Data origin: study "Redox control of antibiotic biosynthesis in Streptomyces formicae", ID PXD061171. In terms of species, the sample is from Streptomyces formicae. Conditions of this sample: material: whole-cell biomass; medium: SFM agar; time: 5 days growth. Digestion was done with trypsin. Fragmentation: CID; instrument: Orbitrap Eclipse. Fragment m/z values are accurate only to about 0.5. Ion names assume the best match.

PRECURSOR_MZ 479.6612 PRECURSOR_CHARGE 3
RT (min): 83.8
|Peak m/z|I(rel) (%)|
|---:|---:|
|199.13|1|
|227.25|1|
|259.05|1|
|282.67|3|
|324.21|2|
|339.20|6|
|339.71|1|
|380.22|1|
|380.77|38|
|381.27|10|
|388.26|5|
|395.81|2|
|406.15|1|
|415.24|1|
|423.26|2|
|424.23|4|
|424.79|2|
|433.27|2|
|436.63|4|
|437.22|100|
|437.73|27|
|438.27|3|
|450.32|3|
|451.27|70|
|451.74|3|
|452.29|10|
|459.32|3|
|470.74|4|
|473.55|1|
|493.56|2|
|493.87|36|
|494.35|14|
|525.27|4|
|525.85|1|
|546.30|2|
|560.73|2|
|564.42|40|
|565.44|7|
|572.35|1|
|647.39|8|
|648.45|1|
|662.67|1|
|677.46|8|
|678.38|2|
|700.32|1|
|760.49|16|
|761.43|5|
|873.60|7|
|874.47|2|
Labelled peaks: 451.27 = y1, 564.42 = y2, 282.67 = y2²⁺, 677.46 = y3, 339.20 = y3²⁺, 647.39 = b3, 760.49 = b4, 380.77 = b4²⁺, 873.60 = b5, 437.22 = b5²⁺, 493.87 = b6²⁺, 433.27 = y1-H2O, 565.44 = y2 iso1, 648.45 = b3 iso1, 678.38 = y3 iso1, 761.43 = b4 iso1, 874.47 = b5 iso1
ID: [TMTpro]-TQLLLLK[TMTpro], near certain
Mass error: -0.4 ppm | Bonds covered: 4 of 6 | Protein match: Uncharacterized protein (KY5_4650c, A0A291QDM6) | Protein positions: 188-194